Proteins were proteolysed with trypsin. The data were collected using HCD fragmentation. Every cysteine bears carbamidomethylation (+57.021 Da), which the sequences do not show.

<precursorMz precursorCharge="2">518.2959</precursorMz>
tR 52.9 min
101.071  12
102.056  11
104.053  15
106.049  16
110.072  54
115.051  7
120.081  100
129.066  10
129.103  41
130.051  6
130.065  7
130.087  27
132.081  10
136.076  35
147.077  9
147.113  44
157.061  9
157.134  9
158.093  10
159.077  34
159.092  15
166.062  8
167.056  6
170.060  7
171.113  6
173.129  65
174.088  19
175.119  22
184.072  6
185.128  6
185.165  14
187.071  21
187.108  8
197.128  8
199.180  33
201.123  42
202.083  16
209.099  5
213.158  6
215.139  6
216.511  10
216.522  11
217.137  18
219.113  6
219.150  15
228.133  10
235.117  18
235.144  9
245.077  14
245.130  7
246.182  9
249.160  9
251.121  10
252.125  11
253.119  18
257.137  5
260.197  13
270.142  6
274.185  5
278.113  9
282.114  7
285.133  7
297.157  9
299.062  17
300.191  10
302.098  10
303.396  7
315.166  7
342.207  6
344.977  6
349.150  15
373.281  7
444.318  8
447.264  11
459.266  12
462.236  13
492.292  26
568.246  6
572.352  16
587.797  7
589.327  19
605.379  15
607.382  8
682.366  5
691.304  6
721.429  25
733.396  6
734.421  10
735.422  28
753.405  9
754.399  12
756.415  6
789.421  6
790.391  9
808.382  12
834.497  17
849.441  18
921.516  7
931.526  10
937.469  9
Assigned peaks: 147.113 -> y1 +K, 260.197 -> y2 +L, 373.281 -> y3 +L, 444.318 -> y4 +A, 607.382 -> y5 +Y, 721.429 -> y6 +N, 202.083 -> b2 +NS, 315.166 -> b3 +I, 129.103 -> y1-H2O, 130.087 -> y1-NH3, 184.072 -> b2-H2O, 297.157 -> b3-H2O, 174.088 -> a2, 136.076 -> immonium Y
Top candidate: NSINYALLK
Assignment confidence: 0.99
Modified residues: none | Formula: C47H78N12O14 | Theoretical neutral mass: 1034.5760 Da | Error: +1.2 ppm | Share of listed intensity explained: 18% | Cleavages seen: 7 of 8 | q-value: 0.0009 | Precursor neutral mass: 1034.577 Da | Residues the ladder does not order: N1-S2